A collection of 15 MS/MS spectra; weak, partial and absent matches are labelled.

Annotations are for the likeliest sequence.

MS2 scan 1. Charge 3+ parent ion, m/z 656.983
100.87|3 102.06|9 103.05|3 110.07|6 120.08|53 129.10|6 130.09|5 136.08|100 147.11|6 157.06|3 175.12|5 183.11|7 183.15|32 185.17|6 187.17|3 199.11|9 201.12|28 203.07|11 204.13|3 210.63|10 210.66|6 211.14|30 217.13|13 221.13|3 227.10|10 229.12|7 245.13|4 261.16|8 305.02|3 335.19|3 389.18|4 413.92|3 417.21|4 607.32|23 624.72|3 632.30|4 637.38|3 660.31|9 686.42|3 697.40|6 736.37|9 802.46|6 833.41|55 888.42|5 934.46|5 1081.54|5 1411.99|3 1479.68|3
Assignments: 102.06 a1 | 120.08 immonium F | 175.12 y1 | 201.12 a2 | 229.12 b2 | 389.18 int(PFGS) | 417.21 y7++ | 607.32 y5 | 736.37 y6 | 833.41 y7 | 888.42 b9 | 934.46 y8 | 1081.54 y9 | 1479.68 y14-NH3
Proposed sequence: EVPFGSDGVFTPEGFVER (prob. 90%)

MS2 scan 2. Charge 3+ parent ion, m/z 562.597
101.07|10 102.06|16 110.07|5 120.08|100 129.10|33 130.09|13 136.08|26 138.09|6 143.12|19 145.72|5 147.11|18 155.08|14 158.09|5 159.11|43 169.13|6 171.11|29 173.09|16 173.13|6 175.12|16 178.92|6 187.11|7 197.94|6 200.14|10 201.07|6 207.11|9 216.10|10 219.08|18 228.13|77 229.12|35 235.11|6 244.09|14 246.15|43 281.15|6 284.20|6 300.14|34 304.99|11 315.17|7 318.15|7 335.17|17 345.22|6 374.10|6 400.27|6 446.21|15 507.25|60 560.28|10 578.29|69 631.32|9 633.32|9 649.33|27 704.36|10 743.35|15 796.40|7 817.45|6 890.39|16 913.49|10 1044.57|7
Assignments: 101.07 immonium Q | 102.06 immonium E | 120.08 immonium F | 143.12 a2 | 158.09 y1-NH3 | 171.11 b2 | 175.12 y1 | 284.20 b3 | 507.25 y5 | 560.28 y6-H2O | 578.29 y6 | 631.32 y7-H2O | 649.33 y7 | 890.39 b8
Proposed sequence: VALSEM(ox)QDFAAGTSSR (prob. 90%)

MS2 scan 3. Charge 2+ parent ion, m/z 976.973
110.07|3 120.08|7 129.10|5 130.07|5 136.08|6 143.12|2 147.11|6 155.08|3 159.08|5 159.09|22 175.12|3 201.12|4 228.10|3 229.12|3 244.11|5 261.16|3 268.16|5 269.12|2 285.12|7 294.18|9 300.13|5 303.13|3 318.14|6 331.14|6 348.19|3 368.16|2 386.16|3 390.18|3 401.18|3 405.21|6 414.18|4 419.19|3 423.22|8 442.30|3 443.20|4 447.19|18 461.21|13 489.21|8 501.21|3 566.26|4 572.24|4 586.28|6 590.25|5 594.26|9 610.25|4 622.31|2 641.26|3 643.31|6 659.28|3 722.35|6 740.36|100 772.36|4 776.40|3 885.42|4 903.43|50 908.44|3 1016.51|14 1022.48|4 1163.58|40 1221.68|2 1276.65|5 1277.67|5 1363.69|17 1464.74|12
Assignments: 120.08 immonium F | 129.10 y1-H2O | 136.08 immonium Y | 147.11 y1 | 155.08 int(PG) | 159.08 b2 | 159.09 immonium W | 201.12 int(SI) | 228.10 b3-H2O | 244.11 int(GW) | 261.16 int(IF) | 285.12 b4-H2O | 294.18 y2 | 303.13 b4 | 318.14 int(YPG) | 331.14 int(SGW) | 348.19 int(SIF) | 405.21 y3-H2O | 423.22 y3 | 447.19 int(PGYE) | 461.21 a5 | 489.21 b5 | 572.24 b6-H2O | 586.28 y4 | 590.25 b6 | 594.26 int(PGYEF) | 643.31 y5 | 659.28 b7-H2O | 722.35 y6-H2O | 740.36 y6 | 772.36 b8-H2O | 903.43 y7 | 1016.51 y8 | 1163.58 y9 | 1276.65 y10 | 1363.69 y11 | 1464.74 y12
Proposed sequence: ASSGWTSIFIYPGYEFK (prob. 99%)

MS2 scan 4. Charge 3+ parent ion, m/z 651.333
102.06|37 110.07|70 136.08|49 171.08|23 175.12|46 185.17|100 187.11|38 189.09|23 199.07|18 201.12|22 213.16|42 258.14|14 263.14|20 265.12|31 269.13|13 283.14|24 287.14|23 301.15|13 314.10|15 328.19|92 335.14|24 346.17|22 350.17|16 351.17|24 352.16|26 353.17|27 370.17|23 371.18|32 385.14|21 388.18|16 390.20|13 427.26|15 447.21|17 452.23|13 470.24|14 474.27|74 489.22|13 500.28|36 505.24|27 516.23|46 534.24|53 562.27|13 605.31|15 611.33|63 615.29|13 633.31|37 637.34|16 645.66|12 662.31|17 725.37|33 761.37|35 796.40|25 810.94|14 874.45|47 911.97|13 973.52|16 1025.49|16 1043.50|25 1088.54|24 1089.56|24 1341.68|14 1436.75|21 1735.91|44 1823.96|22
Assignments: 102.06 a1 | 110.07 immonium H | 175.12 y1 | 189.09 a2 | 199.07 b2-H2O | 287.14 y2-NH3 | 314.10 b3-H2O | 385.14 b4-H2O | 390.20 y7-NH3++ | 474.27 y4 | 516.23 b5 | 605.31 b11-H2O++ | 611.33 y5 | 645.66 parent-NH3+++ | 725.37 y6 | 796.40 y7 | 810.94 y14++ | 911.97 y16++ | 1025.49 b9-H2O | 1043.50 b9 | 1341.68 b12 | 1436.75 y12 | 1735.91 y15
Proposed sequence: ESDAILREEIANHGLER (prob. 99%)

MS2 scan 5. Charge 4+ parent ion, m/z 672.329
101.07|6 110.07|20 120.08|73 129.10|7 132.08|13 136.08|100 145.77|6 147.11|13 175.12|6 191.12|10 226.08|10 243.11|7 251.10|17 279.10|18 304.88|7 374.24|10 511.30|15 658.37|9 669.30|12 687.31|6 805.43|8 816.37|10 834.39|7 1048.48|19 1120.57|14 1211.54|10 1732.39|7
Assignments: 101.07 immonium Q | 110.07 immonium H | 120.08 immonium F | 129.10 y1-H2O | 136.08 immonium Y | 147.11 y1 | 243.11 int(NQ) | 251.10 int(SY) | 279.10 int(DY) | 669.30 b6-H2O | 687.31 b6 | 816.37 b7-H2O | 834.39 b7 | 1048.48 b9 | 1120.57 y9 | 1211.54 b10
Proposed sequence: EAVHSYFVDYINQNTVFFHDLK (prob. 55%); else EAVHSYFVDYINQNTVFFHNLK as its M+1 isotope (prob. 30%)
The fragments do not clearly separate these candidates.

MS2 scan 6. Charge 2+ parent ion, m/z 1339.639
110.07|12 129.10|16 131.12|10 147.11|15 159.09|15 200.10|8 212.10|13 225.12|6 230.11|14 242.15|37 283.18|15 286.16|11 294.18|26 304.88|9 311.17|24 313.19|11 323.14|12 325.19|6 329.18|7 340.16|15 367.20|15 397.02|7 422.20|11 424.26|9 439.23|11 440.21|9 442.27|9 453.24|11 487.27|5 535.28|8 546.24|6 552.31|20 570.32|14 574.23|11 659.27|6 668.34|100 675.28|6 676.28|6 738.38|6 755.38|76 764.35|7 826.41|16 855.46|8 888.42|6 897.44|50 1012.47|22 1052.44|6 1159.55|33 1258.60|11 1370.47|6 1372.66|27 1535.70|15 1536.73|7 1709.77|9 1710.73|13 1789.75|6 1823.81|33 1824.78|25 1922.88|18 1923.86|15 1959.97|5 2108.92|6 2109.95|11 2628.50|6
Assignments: 129.10 y1-H2O | 147.11 y1 | 159.09 immonium W | 200.10 int(QA) | 212.10 int(AGT-H2O) | 225.12 b2-NH3 | 230.11 int(AGT) | 242.15 b2 | 286.16 int(VW) | 313.19 b3 | 329.18 int(AGTV) | 367.20 y3 | 453.24 b5-H2O | 552.31 b6-H2O | 570.32 b6 | 668.34 y6 | 738.38 b7-H2O | 755.38 y7 | 826.41 y8 | 855.46 b8 | 897.44 y9 | 1012.47 y10 | 1159.55 y11 | 1258.60 y12 | 1372.66 y13 | 1535.70 y14 | 1709.77 y15 | 1823.81 y16 | 1922.88 y17 | 2108.92 y18
Proposed sequence: LQAGTVWVNC[+71.0371]YNVFDAASPFGGYK (prob. 90%)

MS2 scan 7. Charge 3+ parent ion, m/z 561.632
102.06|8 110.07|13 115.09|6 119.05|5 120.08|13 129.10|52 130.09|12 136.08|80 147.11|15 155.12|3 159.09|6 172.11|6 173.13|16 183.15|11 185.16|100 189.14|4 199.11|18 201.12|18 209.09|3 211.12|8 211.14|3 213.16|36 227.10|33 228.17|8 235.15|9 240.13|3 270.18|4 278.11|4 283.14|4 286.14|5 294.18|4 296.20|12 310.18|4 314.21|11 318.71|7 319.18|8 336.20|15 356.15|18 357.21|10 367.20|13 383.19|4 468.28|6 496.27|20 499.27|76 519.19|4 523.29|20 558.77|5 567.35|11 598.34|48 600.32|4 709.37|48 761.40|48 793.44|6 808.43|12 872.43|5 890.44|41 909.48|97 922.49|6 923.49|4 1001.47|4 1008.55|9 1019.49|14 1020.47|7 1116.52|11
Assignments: 129.10 y1-H2O | 130.09 y1-NH3 | 136.08 immonium Y | 147.11 y1 | 286.14 b3-H2O | 909.48 y8 | 1001.47 b10-H2O | 1019.49 b10
Proposed sequence: TTTSVNLGAC[+71.0371]LAYIGK (prob. 40%)

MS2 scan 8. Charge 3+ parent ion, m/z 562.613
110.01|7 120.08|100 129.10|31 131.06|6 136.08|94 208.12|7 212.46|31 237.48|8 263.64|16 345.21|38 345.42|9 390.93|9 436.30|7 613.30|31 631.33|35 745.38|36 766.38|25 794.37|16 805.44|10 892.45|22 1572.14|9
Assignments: 120.08 immonium F | 129.10 y1-H2O | 136.08 immonium Y | 263.64 b5-H2O++ | 345.21 y3 | 613.30 b6-H2O | 631.33 b6 | 745.38 y7 | 766.38 a7 | 794.37 b7 | 892.45 y8
Proposed sequence: RASQTSYFNANTPTK (prob. 90%)

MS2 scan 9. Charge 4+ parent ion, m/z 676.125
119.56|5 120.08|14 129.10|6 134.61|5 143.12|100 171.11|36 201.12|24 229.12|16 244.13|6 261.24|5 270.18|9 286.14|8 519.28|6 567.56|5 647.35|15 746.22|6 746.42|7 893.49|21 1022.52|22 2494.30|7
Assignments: 120.08 immonium F | 129.10 y1-H2O | 143.12 a2 | 171.11 b2 | 201.12 int(SI) | 229.12 int(VE) | 244.13 int(DK) | 270.18 b3 | 286.14 int(VEG) | 519.28 y4 | 647.35 y5 | 746.42 y6 | 893.49 y7 | 1022.52 y8
Proposed sequence: GIVEGLLDKLNVLDSIEFVQSERK (prob. 90%)

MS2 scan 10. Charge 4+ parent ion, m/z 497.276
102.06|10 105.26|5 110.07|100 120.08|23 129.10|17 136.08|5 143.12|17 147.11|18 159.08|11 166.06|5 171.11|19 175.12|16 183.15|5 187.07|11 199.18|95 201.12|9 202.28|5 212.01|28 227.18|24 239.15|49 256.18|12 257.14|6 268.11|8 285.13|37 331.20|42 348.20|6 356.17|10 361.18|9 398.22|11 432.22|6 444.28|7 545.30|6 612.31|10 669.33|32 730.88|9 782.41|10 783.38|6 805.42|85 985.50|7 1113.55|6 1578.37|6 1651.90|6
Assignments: 102.06 immonium E | 110.07 immonium H | 120.08 immonium F | 129.10 y1-H2O | 143.12 int(IG-CO) | 147.11 y1 | 159.08 int(GE-CO) | 171.11 int(IG) | 187.07 int(GE) | 199.18 a2 | 227.18 b2 | 331.20 y3 | 356.17 int(FAH) | 444.28 y4 | 730.88 y13++ | 782.41 y7-NH3
Proposed sequence: LIIGEPLHQADFAHLPSK (prob. 90%)

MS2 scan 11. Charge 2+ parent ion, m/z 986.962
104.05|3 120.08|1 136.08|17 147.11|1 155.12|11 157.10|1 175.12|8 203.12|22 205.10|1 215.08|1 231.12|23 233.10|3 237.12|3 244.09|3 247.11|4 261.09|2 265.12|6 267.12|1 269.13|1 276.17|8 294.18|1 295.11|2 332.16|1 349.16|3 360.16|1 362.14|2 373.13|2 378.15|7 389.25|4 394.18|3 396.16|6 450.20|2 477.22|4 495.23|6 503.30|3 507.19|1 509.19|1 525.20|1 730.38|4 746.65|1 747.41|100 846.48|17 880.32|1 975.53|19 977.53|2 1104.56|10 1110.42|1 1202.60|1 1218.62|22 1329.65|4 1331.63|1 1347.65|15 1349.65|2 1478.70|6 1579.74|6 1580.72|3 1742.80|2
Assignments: 104.05 immonium M | 120.08 immonium F | 136.08 immonium Y | 175.12 y1 | 203.12 a2 | 205.10 int(TM-CO) | 215.08 int(TM-H2O) | 231.12 b2 | 233.10 int(TM) | 237.12 int(YT-CO) | 244.09 int(EN) | 247.11 int(YT-H2O) | 261.09 int(ME) | 265.12 int(YT) | 267.12 int(MY-CO) | 276.17 y2 | 295.11 int(MY) | 362.14 int(TME) | 373.13 int(ENE) | 378.15 int(MYT-H2O) | 389.25 y3 | 394.18 b3 | 396.16 int(MYT) | 477.22 b4-H2O | 495.23 b4 | 503.30 y4 | 525.20 int(YTME) | 730.38 y6-NH3 | 747.41 y6 | 846.48 y7 | 975.53 y8 | 1104.56 y9 | 1110.42 b9-NH3 | 1218.62 y10 | 1329.65 y11-H2O | 1347.65 y11 | 1478.70 y12 | 1579.74 y13 | 1742.80 y14
Proposed sequence: VMYTMENEEVPFNITR (prob. 99%)

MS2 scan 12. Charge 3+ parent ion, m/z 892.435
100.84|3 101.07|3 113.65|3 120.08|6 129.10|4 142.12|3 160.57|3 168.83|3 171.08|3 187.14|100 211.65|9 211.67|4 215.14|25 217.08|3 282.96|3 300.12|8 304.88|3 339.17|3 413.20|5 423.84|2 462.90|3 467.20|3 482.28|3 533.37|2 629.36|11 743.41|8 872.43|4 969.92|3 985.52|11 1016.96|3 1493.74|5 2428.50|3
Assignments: 120.08 immonium F | 129.10 y1-H2O | 187.14 a2 | 215.14 b2 | 217.08 int(TD) | 413.20 b4-H2O | 629.36 y6 | 743.41 y7 | 872.43 y8 | 985.52 y9 | 1493.74 y13
Proposed sequence: TITDTLFSTAMETFMLENPDAAKK (prob. 90%)

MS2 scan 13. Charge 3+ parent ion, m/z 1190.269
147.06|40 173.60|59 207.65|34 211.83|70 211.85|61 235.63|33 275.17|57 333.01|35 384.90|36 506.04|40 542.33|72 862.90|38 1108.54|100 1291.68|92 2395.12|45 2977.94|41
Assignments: 275.17 y3 | 542.33 y6 | 1108.54 b9 | 1291.68 y12
Proposed sequence: DLC[+71.0371]LQHDVLTEEELDIILNPYEMTKPGIAGK (prob. 60%)

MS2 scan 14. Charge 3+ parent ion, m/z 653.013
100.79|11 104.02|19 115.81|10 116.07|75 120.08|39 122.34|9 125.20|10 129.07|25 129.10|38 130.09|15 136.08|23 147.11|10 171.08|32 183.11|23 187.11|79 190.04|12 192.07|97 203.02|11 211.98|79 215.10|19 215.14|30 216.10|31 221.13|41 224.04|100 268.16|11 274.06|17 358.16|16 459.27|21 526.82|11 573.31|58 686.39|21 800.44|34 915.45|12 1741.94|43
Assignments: 120.08 immonium F | 216.10 b2 | 459.27 y4 | 573.31 y5 | 686.39 y6 | 800.44 y7 | 1741.94 y15
Proposed sequence: TNPFRAEVLENLNLNGR (prob. 90%)

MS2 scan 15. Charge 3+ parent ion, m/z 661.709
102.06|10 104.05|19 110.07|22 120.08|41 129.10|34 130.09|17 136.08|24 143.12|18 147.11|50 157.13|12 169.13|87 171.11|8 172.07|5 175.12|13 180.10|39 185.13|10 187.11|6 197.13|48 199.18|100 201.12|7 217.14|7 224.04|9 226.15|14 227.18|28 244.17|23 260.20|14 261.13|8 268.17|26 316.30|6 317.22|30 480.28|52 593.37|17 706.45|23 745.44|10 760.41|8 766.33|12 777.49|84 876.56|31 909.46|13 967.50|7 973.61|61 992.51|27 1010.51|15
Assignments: 104.05 immonium M | 110.07 immonium H | 129.10 y1-H2O | 130.09 y1-NH3 | 136.08 immonium Y | 143.12 int(VA-CO) | 147.11 y1 | 157.13 int(AL-CO) | 169.13 int(PV-CO) | 171.11 int(VA) | 172.07 int(NG) | 185.13 int(AL) | 197.13 int(PV) | 199.18 a2 | 227.18 b2 | 260.20 y2 | 268.17 int(PVA) | 317.22 y3 | 480.28 y4 | 593.37 y5 | 706.45 y6 | 760.41 b8-H2O | 777.49 y7 | 876.56 y8 | 909.46 b9 | 973.61 y9 | 992.51 b10-H2O | 1010.51 b10
Proposed sequence: ILNGAHTAMTPVALLYGLK (prob. 99%)

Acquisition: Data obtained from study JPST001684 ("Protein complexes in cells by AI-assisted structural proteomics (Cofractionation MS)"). Sample source (organism): Bacillus subtilis subsp. subtilis str. 168. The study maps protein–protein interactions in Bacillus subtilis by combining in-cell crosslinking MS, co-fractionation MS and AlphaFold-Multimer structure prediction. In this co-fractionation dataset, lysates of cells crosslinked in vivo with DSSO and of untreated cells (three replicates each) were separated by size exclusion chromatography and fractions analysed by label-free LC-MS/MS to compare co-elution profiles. B. subtilis 168 cells crosslinked in cell with DSSO or untreated, lysed, native size-exclusion co-fractionation, trypsin digestion, C18 cleanup; label-free LC-MS/MS on Q Exactive HF with Ultimate 3000, 90 min gradient; MaxQuant peak lists. Enzyme: trypsin.